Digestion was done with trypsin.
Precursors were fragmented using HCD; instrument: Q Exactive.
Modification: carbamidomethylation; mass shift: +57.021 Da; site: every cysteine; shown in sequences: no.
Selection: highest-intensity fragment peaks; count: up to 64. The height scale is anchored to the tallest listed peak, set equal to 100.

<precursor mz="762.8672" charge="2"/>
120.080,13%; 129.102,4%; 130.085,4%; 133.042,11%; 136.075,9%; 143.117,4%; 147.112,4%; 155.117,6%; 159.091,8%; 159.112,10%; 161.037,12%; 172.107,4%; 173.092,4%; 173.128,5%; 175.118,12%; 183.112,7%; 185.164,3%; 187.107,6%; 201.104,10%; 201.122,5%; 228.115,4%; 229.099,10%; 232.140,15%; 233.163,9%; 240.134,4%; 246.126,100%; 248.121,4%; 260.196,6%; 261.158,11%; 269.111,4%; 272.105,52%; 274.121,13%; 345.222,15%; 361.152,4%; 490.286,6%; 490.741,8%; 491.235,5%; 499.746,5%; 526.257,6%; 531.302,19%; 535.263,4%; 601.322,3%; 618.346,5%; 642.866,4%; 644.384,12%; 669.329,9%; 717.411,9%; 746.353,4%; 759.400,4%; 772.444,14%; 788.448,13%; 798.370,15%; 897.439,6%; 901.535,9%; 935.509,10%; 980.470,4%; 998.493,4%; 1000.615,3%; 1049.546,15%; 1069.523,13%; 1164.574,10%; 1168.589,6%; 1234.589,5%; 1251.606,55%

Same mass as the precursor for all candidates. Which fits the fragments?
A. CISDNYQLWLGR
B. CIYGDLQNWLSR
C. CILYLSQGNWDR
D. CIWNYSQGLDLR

A fits best.

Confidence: 99%
Ions assigned: 133.042 a1; 136.075 Imm-Y; 159.091 Imm-W; 173.128 int. IS-CO; 175.118 y1; 183.112 int. IS-H2O; 201.122 int. IS; 232.140 y2; 246.126 a2; 274.121 b2; 345.222 y3; 361.152 b3; 531.302 y4; 644.384 y5; 772.444 y6; 935.509 y7; 1049.546 y8; 1164.574 y9; 1234.589 y10-NH3; 1251.606 y10